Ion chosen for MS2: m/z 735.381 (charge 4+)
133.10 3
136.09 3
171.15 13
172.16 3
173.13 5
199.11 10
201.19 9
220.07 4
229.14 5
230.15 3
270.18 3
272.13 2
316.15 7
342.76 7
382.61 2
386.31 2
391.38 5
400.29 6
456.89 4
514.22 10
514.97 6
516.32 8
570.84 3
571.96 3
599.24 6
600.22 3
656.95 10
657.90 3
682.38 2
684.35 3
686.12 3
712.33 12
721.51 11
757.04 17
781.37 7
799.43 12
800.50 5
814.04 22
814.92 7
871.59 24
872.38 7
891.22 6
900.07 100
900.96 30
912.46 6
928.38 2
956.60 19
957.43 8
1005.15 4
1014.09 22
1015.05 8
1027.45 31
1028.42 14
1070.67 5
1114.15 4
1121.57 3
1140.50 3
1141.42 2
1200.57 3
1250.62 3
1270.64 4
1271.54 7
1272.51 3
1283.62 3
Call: VNRDNISLDLGN(deam)NAEAVILREDMLPR, probability 65%; or VNRDNISLDLGNN(deam)AEAVILREDMLPR, probability 30%
The site of the modification is ambiguous.
Observed mass: 2937.495 Da
Assigned peaks (top candidate):
y2+	272.13
y5++	316.15
b7++	400.29
b8++	456.89
b9++	514.22
y4+	516.32
b10++	570.84
y9++	571.96
b5+	599.24
b5+ isotope	600.22
b12++ or y11++	656.95
b6+	712.33
y12++	721.51
y13++	757.04
b7-H2O+	781.37
b7+	799.43
b7+ isotope	800.50
b15++ or y14++	814.04
y15++	871.59
y16++	900.07
b8+	912.46
y17++	956.60
y18++	1014.09
b9+	1027.45
b9+ isotope	1028.42
y19++	1070.67
y20++	1114.15
b10+	1140.50
b10+ isotope	1141.42

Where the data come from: The digest was prepared with trypsin. The instrument was Orbitrap Fusion, and the fragmentation method was HCD. Fragment tolerance: 0.5 m/z.